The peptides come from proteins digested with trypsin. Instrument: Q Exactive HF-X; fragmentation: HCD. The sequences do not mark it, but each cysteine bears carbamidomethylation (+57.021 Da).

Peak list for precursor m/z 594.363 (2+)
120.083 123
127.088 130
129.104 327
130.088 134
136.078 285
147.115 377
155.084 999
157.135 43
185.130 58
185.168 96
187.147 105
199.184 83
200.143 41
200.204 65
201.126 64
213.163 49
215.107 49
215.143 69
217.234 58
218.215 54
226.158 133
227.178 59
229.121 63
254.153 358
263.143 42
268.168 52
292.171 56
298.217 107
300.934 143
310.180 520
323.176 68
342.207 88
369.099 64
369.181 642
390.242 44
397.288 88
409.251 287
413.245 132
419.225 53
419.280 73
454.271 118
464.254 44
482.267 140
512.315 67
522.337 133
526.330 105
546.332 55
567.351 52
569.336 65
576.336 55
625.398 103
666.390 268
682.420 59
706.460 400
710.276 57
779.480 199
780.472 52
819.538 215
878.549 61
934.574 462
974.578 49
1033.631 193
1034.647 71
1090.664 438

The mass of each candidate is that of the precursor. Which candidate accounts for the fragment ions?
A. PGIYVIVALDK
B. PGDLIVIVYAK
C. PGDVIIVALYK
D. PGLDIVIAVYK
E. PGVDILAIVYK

E = PGVDILAIVYK. The counts of b and y ions that match are 5 for A, 4 for B, 10 for C, 9 for D and 15 for E.

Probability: 99%
Peaks accounted for: 155.084 b2, 369.181 b4, 310.180 y2, 934.574 y8, 1090.664 y10, 706.460 y6, 147.115 y1, 254.153 b3, 129.104 y1-18, 409.251 y3, 136.078 immonium Y, 666.390 b7, 819.538 y7, 779.480 b8, 482.267 b5, 130.088 y1-17, 226.158 a3, 522.337 y4, 413.245 int. DILA, 127.088 a2, 454.271 a5, 298.217 int. ILA, 185.168 int. IV-28, 397.288 int. LAIV, 342.207 int. DIL, 199.184 int. IL-28, 201.126 int. DI-28, 229.121 int. DI, 878.549 b9, 227.178 int. IL, 185.130 int. LA, 292.171 y2-18, 215.107 int. VD, 213.163 int. IV, 464.254 b5-18, 157.135 int. LA-28, 263.143 int. VY